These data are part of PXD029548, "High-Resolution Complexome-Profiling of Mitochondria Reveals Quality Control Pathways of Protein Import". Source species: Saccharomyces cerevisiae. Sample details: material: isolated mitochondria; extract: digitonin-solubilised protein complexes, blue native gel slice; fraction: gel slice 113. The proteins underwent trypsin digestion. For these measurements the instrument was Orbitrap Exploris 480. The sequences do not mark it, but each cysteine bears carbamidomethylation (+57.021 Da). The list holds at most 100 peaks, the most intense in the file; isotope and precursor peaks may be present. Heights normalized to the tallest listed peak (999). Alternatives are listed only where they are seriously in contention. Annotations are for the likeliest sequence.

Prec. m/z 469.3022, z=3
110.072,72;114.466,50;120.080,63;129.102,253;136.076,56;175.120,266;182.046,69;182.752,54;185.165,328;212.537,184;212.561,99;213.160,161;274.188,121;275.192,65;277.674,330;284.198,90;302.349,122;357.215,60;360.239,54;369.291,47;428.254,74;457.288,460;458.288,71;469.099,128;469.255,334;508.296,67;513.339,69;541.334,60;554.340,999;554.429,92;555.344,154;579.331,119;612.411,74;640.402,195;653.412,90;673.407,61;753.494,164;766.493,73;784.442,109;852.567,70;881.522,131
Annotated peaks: {"175.12": "y1", "185.17": "a2", "213.16": "b2", "277.67": "y5++", "284.20": "b3", "357.22": "int. LKD", "360.24": "y3", "428.25": "int. ALKD", "457.29": "y4", "458.29": "y4 isotope", "554.34": "y5", "555.34": "y5 isotope", "612.41": "a6", "640.40": "b6", "653.41": "y6", "753.49": "b7", "766.49": "y7", "852.57": "b8", "881.52": "y8"}
Possible peptides:
1. IVALKDIVPPGKR - 0.99
Chemical formula: C65H116N18O16; Intensity explained: 63%; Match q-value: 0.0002; Source protein: Mitochondrial import receptor subunit TOM22 (TOM22, P49334); Position in protein: 62-74; Species: Saccharomyces cerevisiae; Measured neutral mass: 1404.885 Da; Order not fixed by the main ion series: I1-V2, L4-K5, G11-K12